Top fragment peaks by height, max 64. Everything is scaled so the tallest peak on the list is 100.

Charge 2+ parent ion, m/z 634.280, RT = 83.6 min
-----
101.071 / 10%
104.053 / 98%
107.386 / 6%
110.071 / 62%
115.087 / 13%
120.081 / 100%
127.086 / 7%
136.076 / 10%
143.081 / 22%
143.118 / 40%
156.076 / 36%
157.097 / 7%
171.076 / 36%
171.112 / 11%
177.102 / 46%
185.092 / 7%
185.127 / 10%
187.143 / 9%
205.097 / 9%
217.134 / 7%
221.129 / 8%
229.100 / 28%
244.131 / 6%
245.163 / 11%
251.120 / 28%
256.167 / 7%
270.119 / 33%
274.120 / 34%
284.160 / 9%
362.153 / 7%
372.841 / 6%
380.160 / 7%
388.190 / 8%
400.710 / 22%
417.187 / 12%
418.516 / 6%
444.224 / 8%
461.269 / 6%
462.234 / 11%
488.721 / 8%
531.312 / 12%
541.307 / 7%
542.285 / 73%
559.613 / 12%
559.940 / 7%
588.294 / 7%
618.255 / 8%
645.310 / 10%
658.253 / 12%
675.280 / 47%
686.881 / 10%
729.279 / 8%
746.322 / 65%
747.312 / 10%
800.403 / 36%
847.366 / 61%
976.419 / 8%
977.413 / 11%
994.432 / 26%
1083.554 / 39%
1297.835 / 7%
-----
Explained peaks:
m/z 156.08: y1 +H
m/z 270.12: y2 +N
m/z 417.19: y3 +F
m/z 618.26: y5 +SN
m/z 675.28: y6 +G
m/z 746.32: y7 +A
m/z 847.37: y8 +T
m/z 994.43: y9 +F
m/z 143.08: b2 +AA
m/z 274.12: b3 +M
m/z 658.25: y6-NH3
m/z 976.42: y9-H2O
m/z 977.41: y9-NH3
m/z 488.72: y9-H2O^2
m/z 115.09: a2
m/z 362.15: internal MFT-H2O
m/z 380.16: internal MFT
m/z 104.05: imm(M)
m/z 110.07: imm(H)
m/z 120.08: imm(F)
Proposed sequence: AAMFTAGSNFNH
Reliability: confident
Other contenders: n/a
Modifications: none
Theoretical neutral mass: 1266.5452 Da
Intensity explained: 52%
Bond coverage: 9 of 11
Source protein: Protein-S-isoprenylcysteine O-methyltransferase (ICMT, O60725)
Organism: Homo sapiens
Neutral mass: 1266.545 Da
Order not shown by the fragments: S8-N9

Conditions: Sample from Homo sapiens. Frag. method: HCD.